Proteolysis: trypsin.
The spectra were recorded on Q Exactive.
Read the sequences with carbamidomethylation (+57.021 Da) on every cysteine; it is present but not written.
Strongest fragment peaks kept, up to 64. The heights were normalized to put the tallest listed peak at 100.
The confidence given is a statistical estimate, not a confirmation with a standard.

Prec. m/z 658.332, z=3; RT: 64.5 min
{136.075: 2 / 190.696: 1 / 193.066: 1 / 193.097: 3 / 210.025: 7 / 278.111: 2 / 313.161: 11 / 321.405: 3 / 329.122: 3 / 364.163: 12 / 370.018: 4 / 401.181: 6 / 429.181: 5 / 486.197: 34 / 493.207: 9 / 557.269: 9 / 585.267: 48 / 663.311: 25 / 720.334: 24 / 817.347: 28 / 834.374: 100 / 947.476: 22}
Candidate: (pyro)-QPGYGVITNIINGGIECGK 99%
PTMs: cyclisation to pyroglutamate on the N-terminus | Formula: C86H137N23O28S | Bond coverage: 8 of 18 | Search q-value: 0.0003 | Measured neutral mass: 1971.974 Da
Annotated peaks:
136.075: immonium Y
278.111: int GYG
364.163: y3
401.181: a4
429.181: b4
486.197: b5
493.207: y4
557.269: a6
585.267: b6
663.311: y6
720.334: y7
817.347: y8-NH3
834.374: y8